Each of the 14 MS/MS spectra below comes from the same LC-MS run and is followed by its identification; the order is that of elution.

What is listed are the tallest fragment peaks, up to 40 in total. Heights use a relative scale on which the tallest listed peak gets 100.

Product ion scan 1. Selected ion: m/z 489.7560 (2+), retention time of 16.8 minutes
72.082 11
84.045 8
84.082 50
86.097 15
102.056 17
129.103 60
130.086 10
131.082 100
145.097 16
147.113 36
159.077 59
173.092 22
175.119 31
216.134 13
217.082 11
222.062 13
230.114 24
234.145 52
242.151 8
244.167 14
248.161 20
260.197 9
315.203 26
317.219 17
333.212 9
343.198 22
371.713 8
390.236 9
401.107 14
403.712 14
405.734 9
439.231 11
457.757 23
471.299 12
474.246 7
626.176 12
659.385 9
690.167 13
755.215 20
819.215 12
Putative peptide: TAM[Oxidation]LNKER - probable, 90%
Observed mass: 977.497 Da
Marked peaks:
y1: 175.119
y5: 659.385
y6^2+: 403.712
y7^2+: 439.231
b2: 173.092
y6-CH4SO^2+: 371.713
a2: 145.097
parent-CH4SO^2+: 457.757
immonium E-H2O: 84.045
immonium K-NH3: 84.082
immonium L/I: 86.097
immonium E: 102.056

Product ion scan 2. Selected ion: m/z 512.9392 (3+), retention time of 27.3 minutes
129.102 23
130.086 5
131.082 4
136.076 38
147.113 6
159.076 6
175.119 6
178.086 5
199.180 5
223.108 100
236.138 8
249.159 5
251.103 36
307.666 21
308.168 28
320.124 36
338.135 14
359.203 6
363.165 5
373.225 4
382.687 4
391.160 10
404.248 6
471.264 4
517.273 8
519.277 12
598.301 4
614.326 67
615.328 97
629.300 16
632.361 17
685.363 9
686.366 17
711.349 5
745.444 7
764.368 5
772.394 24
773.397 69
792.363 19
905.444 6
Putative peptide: GARGETGYLLDKEK - probable, 90%
Observed mass: 1535.796 Da
Marked peaks:
y1: 147.113
y3: 404.248
y4: 519.277
y5: 632.361
y6: 745.444
y6^2+: 373.225
b7: 629.300
b8: 792.363
b9: 905.444
y1-H2O: 129.102
y1-NH3: 130.086
y5-NH3: 615.328
y5-NH3^2+: 308.168
a8: 764.368
immonium Y: 136.076

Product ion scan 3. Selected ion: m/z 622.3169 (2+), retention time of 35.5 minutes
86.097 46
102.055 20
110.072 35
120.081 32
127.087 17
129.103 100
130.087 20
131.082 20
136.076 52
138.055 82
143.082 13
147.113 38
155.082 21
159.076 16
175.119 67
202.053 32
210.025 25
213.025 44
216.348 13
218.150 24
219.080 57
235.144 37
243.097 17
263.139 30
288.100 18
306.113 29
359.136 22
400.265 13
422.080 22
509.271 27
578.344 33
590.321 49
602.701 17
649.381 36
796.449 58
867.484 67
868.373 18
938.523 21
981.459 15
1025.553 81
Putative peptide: AM[Oxidation]SAAFAGFAKR - confident, 99%
Observed mass: 1242.619 Da
Marked peaks:
y1: 175.119
y5: 578.344
y6: 649.381
y7: 796.449
y8: 867.484
y9: 938.523
y10: 1025.553
b2: 219.080
b3: 306.113
b2-CH4SO: 155.082
b3-H2O: 288.100
b4-H2O: 359.136
parent-CH4SO^2+: 590.321
immonium F: 120.081

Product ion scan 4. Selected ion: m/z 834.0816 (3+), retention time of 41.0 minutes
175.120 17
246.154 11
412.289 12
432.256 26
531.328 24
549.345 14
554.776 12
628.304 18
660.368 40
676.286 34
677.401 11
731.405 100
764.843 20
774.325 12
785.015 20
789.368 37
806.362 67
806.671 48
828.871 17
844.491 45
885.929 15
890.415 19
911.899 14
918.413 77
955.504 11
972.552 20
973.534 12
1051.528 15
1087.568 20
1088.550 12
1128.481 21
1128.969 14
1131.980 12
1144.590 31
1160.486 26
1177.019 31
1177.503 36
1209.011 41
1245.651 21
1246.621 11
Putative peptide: K[Methyl]AVLHQAC[Carbamidomethyl]EGM[Oxidation]TGDQLAEVSVAR - probable, 90% / KAVLHQAC[Carbamidomethyl]E[Methyl]GM[Oxidation]TGDQLAEVSVAR - unlikely, 10%
Localization is not certain.
Observed mass: 2499.223 Da
Marked peaks (first sequence):
y1: 175.120
y2: 246.154
y4: 432.256
y5: 531.328
y6: 660.368
y7: 731.405
y8: 844.491
y9: 972.552
y10: 1087.568
y11: 1144.590
y12: 1245.651
b9: 1051.528
b10^2+: 554.776
b11^2+: 628.304
b14^2+: 764.843
b15^2+: 828.871
y9-NH3: 955.504

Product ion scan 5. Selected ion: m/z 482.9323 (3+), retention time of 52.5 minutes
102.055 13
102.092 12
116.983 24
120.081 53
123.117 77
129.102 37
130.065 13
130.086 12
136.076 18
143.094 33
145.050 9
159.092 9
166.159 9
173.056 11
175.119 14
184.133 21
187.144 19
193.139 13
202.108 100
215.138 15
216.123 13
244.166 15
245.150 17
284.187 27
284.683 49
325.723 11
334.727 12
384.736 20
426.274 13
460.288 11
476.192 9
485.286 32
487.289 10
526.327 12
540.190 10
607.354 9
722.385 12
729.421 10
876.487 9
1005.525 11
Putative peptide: INTIEFELDKPK - probable, 90%
Observed mass: 1445.775 Da
Marked peaks:
y2: 244.166
y4: 487.289
y6: 729.421
y7: 876.487
y8: 1005.525
y1-H2O: 129.102
y1-NH3: 130.086
immonium E: 102.055
immonium F: 120.081

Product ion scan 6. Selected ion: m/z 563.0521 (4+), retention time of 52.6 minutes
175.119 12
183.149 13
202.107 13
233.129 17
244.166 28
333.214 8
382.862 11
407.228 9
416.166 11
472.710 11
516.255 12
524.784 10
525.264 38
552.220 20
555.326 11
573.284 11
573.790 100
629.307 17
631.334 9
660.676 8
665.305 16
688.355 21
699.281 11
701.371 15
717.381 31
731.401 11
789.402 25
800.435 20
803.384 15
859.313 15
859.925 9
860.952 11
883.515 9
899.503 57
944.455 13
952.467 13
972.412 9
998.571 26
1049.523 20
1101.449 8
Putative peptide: VGIMQHIERHPGSFDIVSVK - probable, 90%
Observed mass: 2248.179 Da
Marked peaks:
y3: 333.214
y10^2+: 524.784
y15^2+: 860.952
y17^3+: 660.676
y19^3+: 717.381
Probable second peptide in the scan: KVVVFFYPK [z=2] - y2 244.166, y3 407.228, y5 701.371, y6 800.435, y7 899.503, y8 998.571

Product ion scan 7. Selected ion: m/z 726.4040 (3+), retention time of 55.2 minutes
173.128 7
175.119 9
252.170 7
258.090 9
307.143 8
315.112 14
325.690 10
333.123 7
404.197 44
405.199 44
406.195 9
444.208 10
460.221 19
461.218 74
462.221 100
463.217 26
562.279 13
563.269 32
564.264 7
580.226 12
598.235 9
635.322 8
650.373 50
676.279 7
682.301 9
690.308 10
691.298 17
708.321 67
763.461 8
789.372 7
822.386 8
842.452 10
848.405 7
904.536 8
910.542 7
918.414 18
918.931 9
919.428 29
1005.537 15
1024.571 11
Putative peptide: KHIQATYPTLNFLPHQLR - probable, 90%
Observed mass: 2176.190 Da
Marked peaks:
y1: 175.119
y5: 650.373
y5^2+: 325.690
y6: 763.461
y8: 1024.571
b7: 842.452

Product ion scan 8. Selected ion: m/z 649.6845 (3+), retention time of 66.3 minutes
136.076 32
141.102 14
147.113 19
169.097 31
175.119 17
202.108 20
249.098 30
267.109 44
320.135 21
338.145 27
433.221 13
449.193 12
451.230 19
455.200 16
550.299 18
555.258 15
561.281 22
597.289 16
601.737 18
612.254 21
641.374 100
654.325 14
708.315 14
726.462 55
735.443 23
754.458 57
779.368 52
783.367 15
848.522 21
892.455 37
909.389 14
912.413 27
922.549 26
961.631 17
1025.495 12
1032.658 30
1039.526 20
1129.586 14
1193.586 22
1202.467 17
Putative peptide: RIGVTNIPAIEEVNM[Oxidation]FK - confident, 99%
Observed mass: 1946.032 Da
Marked peaks:
y1: 147.113
y4: 555.258
y5: 654.325
y6: 783.367
y7: 912.413
y8: 1025.495
y10: 1193.586
y10^2+: 597.289
b6: 641.374
b7: 754.458
b9: 922.549
y10-CH4SO: 1129.586
b16-NH3^2+: 892.455
a7: 726.462
Probable second peptide in the scan: RGM[Oxidation]SIM[Oxidation]NSFINDVFER [z=3] - y1 175.119, y3 451.230, y4 550.299, b5 561.281, b6 708.315, y6 779.368, b8 909.389, y8 1039.526

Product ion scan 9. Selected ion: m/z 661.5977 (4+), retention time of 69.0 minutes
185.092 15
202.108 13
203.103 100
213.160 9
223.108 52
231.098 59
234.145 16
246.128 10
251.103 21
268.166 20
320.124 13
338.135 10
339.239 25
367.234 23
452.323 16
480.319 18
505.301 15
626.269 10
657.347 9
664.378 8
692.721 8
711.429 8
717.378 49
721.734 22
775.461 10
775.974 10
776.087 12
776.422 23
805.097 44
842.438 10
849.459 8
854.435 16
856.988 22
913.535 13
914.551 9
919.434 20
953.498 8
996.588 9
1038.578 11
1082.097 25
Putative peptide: TESYSSYIYKVLKQVHPDTGISK - confident, 99%
Observed mass: 2642.362 Da
Marked peaks:
y2: 234.145
y5: 505.301
y7: 717.378
y8: 854.435
y9: 953.498
y14^2+: 775.461
y15^2+: 856.988
y16^2+: 913.535
y18^2+: 1038.578
y18^3+: 692.721
y19^2+: 1082.097
y19^3+: 721.734
y20^3+: 776.087
y21^3+: 805.097
b2: 231.098
a2: 203.103
parent-NH3^4+: 657.347
int. VL: 213.160
int. SY-CO: 223.108
int. SY: 251.103
int. SYS-H2O: 320.124
int. SYS: 338.135
y20^3+ 13C: 776.422

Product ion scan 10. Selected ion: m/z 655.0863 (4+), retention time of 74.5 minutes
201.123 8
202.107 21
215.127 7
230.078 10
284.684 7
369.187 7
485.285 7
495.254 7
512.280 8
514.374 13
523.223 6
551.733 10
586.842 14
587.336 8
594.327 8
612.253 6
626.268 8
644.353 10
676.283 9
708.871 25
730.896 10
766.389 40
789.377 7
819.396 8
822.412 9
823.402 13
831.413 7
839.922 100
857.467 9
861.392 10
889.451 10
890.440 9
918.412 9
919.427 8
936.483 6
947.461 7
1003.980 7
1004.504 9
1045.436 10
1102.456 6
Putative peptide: QVLNGVNDVFDEDTQRGTDLIIR - probable, 90%
Observed mass: 2616.316 Da
Marked peaks:
y4: 514.374
y10^2+: 586.842
y11^2+: 644.353
y12^2+: 708.871
y13^2+: 766.389
y14^2+: 839.922
y15^2+: 889.451
y17^2+: 1003.980
b5: 512.280
y14-NH3^2+: 831.413
b5-NH3: 495.254
b6-NH3: 594.327
b8-H2O: 822.412
b8-NH3: 823.402
int. ND: 230.078

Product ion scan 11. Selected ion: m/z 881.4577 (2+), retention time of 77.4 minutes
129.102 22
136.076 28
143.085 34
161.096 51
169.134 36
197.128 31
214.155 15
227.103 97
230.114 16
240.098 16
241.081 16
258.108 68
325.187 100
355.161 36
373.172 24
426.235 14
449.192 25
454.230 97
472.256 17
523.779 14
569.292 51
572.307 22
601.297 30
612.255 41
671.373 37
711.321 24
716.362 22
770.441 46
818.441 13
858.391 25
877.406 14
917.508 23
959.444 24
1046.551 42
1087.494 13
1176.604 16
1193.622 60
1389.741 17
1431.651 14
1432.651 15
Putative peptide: ITNKDVVFEFPVQEP - confident, 99%
Observed mass: 1760.901 Da
Marked peaks:
y3: 373.172
y5: 569.292
y6: 716.362
b5: 572.307
b6: 671.373
b7: 770.441
b8: 917.508
b9: 1046.551
b9^2+: 523.779
b10: 1193.622
b12: 1389.741
y2-H2O: 227.103
y3-H2O: 355.161
y4-H2O: 454.230
b2-H2O: 197.128
int. QE-CO: 230.114
int. QE-H2O: 240.098
int. QE: 258.108
int. PVQ: 325.187
int. FPVQ: 472.256

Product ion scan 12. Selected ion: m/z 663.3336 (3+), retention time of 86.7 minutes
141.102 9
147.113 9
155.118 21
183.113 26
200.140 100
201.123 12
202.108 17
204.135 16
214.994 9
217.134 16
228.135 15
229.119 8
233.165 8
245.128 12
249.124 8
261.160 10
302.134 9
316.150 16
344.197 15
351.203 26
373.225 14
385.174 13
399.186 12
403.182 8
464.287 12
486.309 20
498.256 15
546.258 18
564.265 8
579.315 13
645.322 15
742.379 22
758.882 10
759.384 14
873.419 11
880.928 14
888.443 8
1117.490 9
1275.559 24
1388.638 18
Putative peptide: NLPFKISADEMYDIFGK - confident, 99%
Observed mass: 1986.979 Da
Marked peaks:
y1: 147.113
y2: 204.135
y3: 351.203
y4: 464.287
y5: 579.315
y6: 742.379
y7: 873.419
y9: 1117.490
y11: 1275.559
y12: 1388.638
y15^2+: 880.928
b2: 228.135
a2: 200.140
int. IS-H2O: 183.113
int. IS: 201.123
int. PF-CO: 217.134
int. DI: 229.119
int. IF-CO: 233.165
int. PF: 245.128
int. IF: 261.160
int. PFK: 373.225
int. LPFK: 486.309

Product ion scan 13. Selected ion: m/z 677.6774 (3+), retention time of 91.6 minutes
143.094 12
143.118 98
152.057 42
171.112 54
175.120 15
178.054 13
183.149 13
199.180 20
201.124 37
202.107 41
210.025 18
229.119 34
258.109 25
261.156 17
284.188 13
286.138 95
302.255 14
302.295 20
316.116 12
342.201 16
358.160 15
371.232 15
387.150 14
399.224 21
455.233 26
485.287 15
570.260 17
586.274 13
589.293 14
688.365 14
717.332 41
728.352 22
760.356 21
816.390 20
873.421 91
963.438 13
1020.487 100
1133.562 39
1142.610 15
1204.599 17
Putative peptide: AVDLLEDAALFGVFDGHGGK - confident, 99%
Observed mass: 2030.010 Da
Marked peaks:
y3: 261.156
y5: 455.233
y6: 570.260
y7: 717.332
y8: 816.390
y9: 873.421
y10: 1020.487
y11: 1133.562
y12: 1204.599
y15^2+: 760.356
b2: 171.112
b3: 286.138
b4: 399.224
a2: 143.118
int. DL-CO: 201.124
int. DL: 229.119
int. DAA: 258.109
int. DLL: 342.201
int. LED: 358.160
int. EDAA: 387.150

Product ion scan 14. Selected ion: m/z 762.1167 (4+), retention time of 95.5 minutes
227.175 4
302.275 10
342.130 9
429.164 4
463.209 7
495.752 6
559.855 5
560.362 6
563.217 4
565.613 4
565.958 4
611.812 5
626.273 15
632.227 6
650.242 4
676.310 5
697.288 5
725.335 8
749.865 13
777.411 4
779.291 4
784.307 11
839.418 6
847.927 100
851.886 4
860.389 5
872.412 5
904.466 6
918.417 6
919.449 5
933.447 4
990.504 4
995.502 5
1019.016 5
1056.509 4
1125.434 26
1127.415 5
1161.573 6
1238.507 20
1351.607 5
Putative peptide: YRDMMSPEDIIPVFEGVFVASSDERR - probable, 90%
Observed mass: 3044.438 Da
Marked peaks:
y8: 919.449
y11^2+: 611.812
y13^2+: 749.865
y15^2+: 847.927
y15^3+: 565.613
y16^2+: 904.466
b5: 697.288
b6: 784.307
b9: 1125.434
b9^2+: 563.217
b10: 1238.507
b11: 1351.607
b11^2+: 676.310
y15-NH3^2+: 839.418
int. II: 227.175
int. PED: 342.130

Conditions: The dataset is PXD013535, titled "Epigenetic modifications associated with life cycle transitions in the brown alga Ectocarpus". The sample comes from Ectocarpus siliculosus. The sample: strain: Ec32; material: histones from isolated nuclei; extract: acid-extracted histones, SDS-PAGE gel band, protease digest. The peptides result from digestion with trypsin. Acquired on Q Exactive HF-X with HCD.